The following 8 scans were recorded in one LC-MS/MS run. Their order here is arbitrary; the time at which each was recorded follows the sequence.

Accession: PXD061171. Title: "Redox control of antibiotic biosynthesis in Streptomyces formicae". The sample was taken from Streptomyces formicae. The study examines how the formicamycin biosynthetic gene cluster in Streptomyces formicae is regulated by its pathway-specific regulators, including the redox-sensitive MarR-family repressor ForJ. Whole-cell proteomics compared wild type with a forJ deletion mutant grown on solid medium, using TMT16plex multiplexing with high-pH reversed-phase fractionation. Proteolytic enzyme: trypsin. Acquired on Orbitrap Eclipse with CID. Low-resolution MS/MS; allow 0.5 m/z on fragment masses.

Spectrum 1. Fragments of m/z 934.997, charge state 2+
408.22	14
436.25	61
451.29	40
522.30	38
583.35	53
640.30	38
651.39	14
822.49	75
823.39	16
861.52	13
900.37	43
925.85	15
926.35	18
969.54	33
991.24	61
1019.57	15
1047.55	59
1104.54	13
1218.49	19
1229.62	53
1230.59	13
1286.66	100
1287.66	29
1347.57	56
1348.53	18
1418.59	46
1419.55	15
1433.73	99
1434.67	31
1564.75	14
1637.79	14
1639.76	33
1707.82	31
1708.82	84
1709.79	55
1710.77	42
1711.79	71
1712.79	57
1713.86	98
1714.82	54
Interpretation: [TMTpro]-MFGPYFGNEAK[TMTpro]
Confidence: secure
Other contenders: none
Marked peaks: y(1)+ = 451.29; y(2)+ = 522.30; y(3)+ = 651.39; y(5)+ = 822.49; y(6)+ = 969.54; y(8)+ = 1229.62; y(9)+ = 1286.66; y(10)+ = 1433.73; b(1)+ = 436.25; b(2)+ = 583.35; b(3)+ = 640.30; b(5)+ = 900.37; b(6)+ = 1047.55; b(7)+ = 1104.54; b(8)+ = 1218.49; b(9)+ = 1347.57; b(10)+ = 1418.59; a(1)+ = 408.22; a(6)+ = 1019.57; p-H2O++ = 925.85; y(5)+ M+1 = 823.39; y(8)+ M+1 = 1230.59; y(9)+ M+1 = 1287.66; b(9)+ M+1 = 1348.53; b(10)+ M+1 = 1419.55; y(10)+ M+1 = 1434.67
Recorded at 83.2 min

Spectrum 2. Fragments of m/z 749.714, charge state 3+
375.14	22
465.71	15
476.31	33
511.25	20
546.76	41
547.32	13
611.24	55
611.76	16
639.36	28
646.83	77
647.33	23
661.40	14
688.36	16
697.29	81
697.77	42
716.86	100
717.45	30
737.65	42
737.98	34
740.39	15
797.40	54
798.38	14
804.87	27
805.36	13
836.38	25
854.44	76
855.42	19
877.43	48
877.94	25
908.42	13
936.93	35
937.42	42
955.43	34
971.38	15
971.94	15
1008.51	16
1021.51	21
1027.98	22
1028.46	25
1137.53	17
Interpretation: [TMTpro]-DQLSC[Carbamidomethyl]IAEATGGTYTSIR
Confidence: secure
Other contenders: none
Marked peaks: y(3)+ = 375.14; y(4)+ = 476.31; y(5)+ = 639.36; y(6)+ = 740.39; y(7)+ = 797.40; y(8)+ = 854.44; y(9)+ = 955.43; b(3)+ = 661.40; b(5)+ = 908.42; b(6)+ = 1021.51; b(6)++ = 511.25; b(9)++ = 646.83; b(10)++ = 697.29; b(13)++ = 804.87; b(15)++ = 937.42; y(8)-H2O+ = 836.38; y(10)-H2O+ = 1008.51; y(11)-H2O+ = 1137.53; b(10)-H2O++ = 688.36; b(11)-H2O++ = 716.86; b(14)-H2O++ = 877.43; b(16)-H2O++ = 971.38; b(17)-H2O++ = 1027.98; y(7)+ M+1 = 798.38; y(8)+ M+1 = 855.42
Recorded at 74.1 min

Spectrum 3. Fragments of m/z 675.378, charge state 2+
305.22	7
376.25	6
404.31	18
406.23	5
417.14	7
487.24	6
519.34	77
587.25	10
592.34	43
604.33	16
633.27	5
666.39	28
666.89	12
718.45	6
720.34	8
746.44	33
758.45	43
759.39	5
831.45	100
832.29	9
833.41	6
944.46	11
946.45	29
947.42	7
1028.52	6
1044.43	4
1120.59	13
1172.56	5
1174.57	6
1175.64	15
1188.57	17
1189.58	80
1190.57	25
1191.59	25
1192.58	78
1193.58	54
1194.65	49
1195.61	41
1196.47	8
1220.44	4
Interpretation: [TMTpro]-VDGGLPANFR
Confidence: secure
Other contenders: none
Marked peaks: y(5)+ = 604.33; y(8)+ = 831.45; y(9)+ = 946.45; b(1)+ = 404.31; b(2)+ = 519.34; b(4)+ = 633.27; b(5)+ = 746.44; b(8)+ = 1028.52; b(9)+ = 1175.64; y(2)-NH3+ = 305.22; y(5)-NH3+ = 587.25; a(1)+ = 376.25; a(5)+ = 718.45; p-H2O++ = 666.39; y(8)+ M+1 = 832.29; y(9)+ M+1 = 947.42
Recorded at 64.0 min

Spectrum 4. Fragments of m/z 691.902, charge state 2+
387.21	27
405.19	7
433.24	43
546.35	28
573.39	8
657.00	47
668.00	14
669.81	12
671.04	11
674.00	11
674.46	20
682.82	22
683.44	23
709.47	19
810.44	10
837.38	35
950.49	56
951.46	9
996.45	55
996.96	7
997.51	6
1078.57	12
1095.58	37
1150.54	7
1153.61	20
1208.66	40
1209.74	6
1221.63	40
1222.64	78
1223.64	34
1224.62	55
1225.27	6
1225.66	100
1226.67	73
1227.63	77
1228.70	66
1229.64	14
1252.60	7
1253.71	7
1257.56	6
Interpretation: [TMTpro]-QIYTGEVLR
Confidence: secure
Other contenders: none
Marked peaks: y(3)+ = 387.21; y(5)+ = 573.39; y(6)+ = 674.46; y(7)+ = 837.38; y(8)+ = 950.49; b(1)+ = 433.24; b(2)+ = 546.35; b(3)+ = 709.47; b(4)+ = 810.44; b(6)+ = 996.45; b(7)+ = 1095.58; b(8)+ = 1208.66; b(7)-NH3+ = 1078.57; a(1)+ = 405.19; p-H2O++ = 682.82; y(8)+ M+1 = 951.46; b(8)+ M+1 = 1209.74
Recorded at 62.9 min

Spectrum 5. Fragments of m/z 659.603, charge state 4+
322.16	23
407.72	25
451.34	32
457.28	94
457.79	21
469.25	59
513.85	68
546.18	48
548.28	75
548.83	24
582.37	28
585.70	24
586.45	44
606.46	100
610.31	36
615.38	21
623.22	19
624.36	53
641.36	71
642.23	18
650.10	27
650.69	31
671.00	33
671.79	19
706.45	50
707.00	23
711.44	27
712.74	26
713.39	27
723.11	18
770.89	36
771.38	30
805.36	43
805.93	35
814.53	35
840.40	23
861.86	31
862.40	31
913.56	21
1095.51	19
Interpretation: [TMTpro]-APLLDVLNAEAEPSAEELFFR
Confidence: secure
Other contenders: none
Marked peaks: y(2)+ = 322.16; y(3)+ = 469.25; y(4)+ = 582.37; y(5)+ = 711.44; y(6)+ = 840.40; y(9)+ = 1095.51; y(9)++ = 548.28; y(12)++ = 712.74; y(14)++ = 805.36; y(15)++ = 861.86; b(3)+ = 586.45; b(5)+ = 814.53; b(6)+ = 913.56; b(10)++ = 671.00; b(11)++ = 706.45; b(12)++ = 770.89; y(3)-H2O+ = 451.34
Recorded at 107.8 min

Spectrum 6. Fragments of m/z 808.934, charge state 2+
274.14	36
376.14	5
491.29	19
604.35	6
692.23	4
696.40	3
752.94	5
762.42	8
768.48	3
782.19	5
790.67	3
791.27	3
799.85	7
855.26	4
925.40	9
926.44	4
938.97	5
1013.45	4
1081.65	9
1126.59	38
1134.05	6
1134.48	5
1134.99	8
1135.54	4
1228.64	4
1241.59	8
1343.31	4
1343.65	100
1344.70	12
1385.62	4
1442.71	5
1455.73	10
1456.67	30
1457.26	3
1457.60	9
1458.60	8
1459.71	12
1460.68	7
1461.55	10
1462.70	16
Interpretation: [TMTpro]-ADLSAYGVFDVR
Confidence: secure
Other contenders: none
Marked peaks: y(2)+ = 274.14; y(6)+ = 692.23; y(9)+ = 1013.45; y(10)+ = 1126.59; y(11)+ = 1241.59; b(1)+ = 376.14; b(2)+ = 491.29; b(3)+ = 604.35; b(5)+ = 762.42; b(6)+ = 925.40; b(8)+ = 1081.65; b(9)+ = 1228.64; b(10)+ = 1343.65; b(11)+ = 1442.71; p-H2O++ = 799.85; b(10)+ M+1 = 1344.70
Recorded at 82.2 min

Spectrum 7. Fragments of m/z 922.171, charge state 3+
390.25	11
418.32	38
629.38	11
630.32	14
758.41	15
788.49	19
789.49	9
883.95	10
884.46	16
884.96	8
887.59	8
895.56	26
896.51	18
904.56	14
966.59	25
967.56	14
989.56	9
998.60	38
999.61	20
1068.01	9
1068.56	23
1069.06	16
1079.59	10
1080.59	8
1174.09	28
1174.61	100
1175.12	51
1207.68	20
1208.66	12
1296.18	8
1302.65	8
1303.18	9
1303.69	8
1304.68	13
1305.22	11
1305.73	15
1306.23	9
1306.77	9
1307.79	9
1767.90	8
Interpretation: [TMTpro]-IPDGTPLPEYAVQLAHEAAQLAR
Confidence: secure
Other contenders: none
Marked peaks: y(6)+ = 629.38; y(7)+ = 758.41; y(8)+ = 895.56; y(9)+ = 966.59; y(10)+ = 1079.59; y(11)+ = 1207.68; y(16)++ = 883.95; y(20)++ = 1068.01; y(22)++ = 1174.09; b(1)+ = 418.32; b(3)+ = 630.32; b(5)+ = 788.49; b(7)+ = 998.60; b(17)++ = 1069.06; b(22)++ = 1296.18; a(1)+ = 390.25; b(5)+ M+1 = 789.49; y(8)+ M+1 = 896.51; y(9)+ M+1 = 967.56; b(7)+ M+1 = 999.61; y(10)+ M+1 = 1080.59; y(11)+ M+1 = 1208.66
Recorded at 104.7 min

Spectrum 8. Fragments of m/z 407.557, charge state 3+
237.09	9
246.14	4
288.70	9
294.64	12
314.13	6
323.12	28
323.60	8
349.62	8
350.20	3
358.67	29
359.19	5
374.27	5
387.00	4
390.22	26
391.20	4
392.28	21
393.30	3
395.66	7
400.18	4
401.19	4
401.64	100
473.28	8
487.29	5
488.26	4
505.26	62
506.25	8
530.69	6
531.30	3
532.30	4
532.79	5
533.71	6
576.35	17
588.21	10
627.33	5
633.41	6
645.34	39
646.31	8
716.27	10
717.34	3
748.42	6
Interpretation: [TMTpro]-EAAGDAVGAR
Confidence: secure
Other contenders: none
Marked peaks: y(2)+ = 246.14; y(5)+ = 473.28; y(5)++ = 237.09; y(6)+ = 588.21; y(6)++ = 294.64; y(7)+ = 645.34; y(7)++ = 323.12; y(8)+ = 716.27; y(8)++ = 358.67; b(2)+ = 505.26; b(3)+ = 576.35; b(3)++ = 288.70; b(4)+ = 633.41; b(5)+ = 748.42; y(7)-H2O+ = 627.33; b(2)-H2O+ = 487.29; p-H2O+++ = 401.64; b(2)+ M+1 = 506.25; y(7)+ M+1 = 646.31; y(8)+ M+1 = 717.34
Recorded at 29.5 min